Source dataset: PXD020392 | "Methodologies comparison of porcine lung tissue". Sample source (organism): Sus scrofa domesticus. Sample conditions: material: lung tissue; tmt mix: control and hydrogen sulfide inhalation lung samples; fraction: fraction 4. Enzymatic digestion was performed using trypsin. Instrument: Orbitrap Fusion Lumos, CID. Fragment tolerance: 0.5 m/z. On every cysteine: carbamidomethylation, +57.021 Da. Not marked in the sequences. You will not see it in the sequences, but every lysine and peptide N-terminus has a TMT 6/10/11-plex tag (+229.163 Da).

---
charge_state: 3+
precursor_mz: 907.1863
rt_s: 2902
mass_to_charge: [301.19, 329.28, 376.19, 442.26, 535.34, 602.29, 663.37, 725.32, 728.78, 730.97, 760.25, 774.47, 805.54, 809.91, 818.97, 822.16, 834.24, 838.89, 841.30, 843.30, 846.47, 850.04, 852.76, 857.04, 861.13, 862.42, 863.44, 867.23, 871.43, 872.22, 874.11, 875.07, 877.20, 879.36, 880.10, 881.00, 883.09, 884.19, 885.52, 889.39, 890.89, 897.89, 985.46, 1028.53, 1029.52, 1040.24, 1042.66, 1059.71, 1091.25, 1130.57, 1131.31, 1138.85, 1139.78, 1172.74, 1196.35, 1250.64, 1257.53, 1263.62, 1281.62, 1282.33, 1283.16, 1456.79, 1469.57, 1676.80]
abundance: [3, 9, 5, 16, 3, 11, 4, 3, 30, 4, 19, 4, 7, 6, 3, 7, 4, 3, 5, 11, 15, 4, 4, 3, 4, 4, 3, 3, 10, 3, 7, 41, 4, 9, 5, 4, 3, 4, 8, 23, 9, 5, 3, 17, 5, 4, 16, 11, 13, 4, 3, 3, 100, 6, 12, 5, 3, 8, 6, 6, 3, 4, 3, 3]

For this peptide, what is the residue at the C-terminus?
K = lysine.

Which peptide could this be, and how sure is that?
VIPPPGQTEDAKPISEPEK, 99%

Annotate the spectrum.
301.19: a1+; 329.28: b1+; 376.19: y1+; 442.26: b2+; 602.29: y3+; 728.78: y9++; 760.25: y17+++; 846.47: b12++; 1028.53: y7+; 1029.52: y7+ isotope; 1042.66: y15++; 1059.71: b16++; 1091.25: y16++; 1139.78: y17++; 1172.74: b18++; 1196.35: y18++; 1263.62: b10+; 1456.79: y9+

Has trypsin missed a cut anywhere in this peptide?
No, none.

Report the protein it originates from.
Hypoxia up-regulated protein 1 (HYOU1, A0A8D1FU70), residues 998 to 1016 (other genes whose proteins hold it: 1).

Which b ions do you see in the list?
b1, b2, b10, b12, b16 and b18.

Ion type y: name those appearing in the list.
y1, y3, y7, y9, y15, y16, y17 and y18.